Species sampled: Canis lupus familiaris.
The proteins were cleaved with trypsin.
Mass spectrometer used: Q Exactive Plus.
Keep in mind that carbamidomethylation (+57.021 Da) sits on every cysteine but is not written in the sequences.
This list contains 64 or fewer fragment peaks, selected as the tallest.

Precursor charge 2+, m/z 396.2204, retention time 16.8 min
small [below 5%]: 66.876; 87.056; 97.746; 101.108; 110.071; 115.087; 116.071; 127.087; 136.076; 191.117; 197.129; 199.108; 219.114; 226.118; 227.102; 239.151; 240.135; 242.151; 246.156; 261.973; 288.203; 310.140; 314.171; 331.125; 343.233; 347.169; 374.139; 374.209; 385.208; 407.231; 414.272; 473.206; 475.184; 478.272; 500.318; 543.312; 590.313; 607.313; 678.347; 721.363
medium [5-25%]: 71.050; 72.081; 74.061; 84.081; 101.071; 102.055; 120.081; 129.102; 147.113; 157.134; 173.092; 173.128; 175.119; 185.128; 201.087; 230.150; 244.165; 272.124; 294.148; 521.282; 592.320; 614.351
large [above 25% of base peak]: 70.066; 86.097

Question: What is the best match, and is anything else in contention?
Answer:
  IAEAIM(+15.99)K - secure

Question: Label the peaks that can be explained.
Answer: y1 at 147.113, y2 at 294.148, y3 at 407.231, y4 at 478.272, y5 at 607.313, y6 at 678.347, b2 at 185.128, b3 at 314.171, b4 at 385.208, y1-H2O at 129.102, y2-CH4SO at 230.150, y3-CH4SO at 343.233, y4-CH4SO at 414.272, y5-CH4SO at 543.312, y6-CH4SO at 614.351, a2 at 157.134, immonium K-NH3 at 84.081, immonium L/I at 86.097, immonium K at 101.108, immonium E at 102.055
Probably mixed in: AEAFQAR (2+, m/z 396.70): y1 at 175.119, b2 at 201.087, y2 at 246.156, b3 at 272.124, y4 at 521.282, y5 at 592.320, y6 at 721.363